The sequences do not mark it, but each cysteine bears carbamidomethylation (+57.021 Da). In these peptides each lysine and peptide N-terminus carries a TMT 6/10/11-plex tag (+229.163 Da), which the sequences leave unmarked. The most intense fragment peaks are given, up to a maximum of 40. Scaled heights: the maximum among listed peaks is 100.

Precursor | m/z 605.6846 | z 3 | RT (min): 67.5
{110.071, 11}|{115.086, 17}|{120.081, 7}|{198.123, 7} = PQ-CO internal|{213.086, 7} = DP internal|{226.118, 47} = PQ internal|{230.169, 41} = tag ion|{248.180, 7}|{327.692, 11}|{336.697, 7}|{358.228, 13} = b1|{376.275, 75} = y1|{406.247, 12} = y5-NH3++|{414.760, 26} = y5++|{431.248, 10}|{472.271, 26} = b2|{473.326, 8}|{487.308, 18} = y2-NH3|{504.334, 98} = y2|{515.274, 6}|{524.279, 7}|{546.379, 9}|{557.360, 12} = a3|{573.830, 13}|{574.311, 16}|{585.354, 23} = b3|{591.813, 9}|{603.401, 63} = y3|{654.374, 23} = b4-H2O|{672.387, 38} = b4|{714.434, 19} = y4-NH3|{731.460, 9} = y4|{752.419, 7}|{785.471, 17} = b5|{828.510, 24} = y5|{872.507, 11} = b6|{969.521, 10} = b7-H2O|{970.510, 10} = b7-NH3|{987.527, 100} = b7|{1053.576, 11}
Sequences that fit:
#1 QNLSLSDPQVQK: secure
PTMs: only the fixed ones | Elemental formula: C73[13C]8H137N19[15N]2O25 | Monoisotopic mass: 1814.0304 Da | Explained intensity: 82% | Bond coverage: 11 of 11 | Protein: Cystatin E/M (CST6, A0ABI8AIL8) | Location: 76-87 | Protein's organism: Felis catus | Precursor neutral mass: 1814.032 Da | Residues the ladder does not order: none

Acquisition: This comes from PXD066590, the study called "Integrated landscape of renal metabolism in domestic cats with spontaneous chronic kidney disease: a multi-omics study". The analysed material came from Felis catus. Recorded for this sample: material: kidney cortex. Peptides were generated by digestion with trypsin. Analysis was carried out on Orbitrap Fusion Lumos.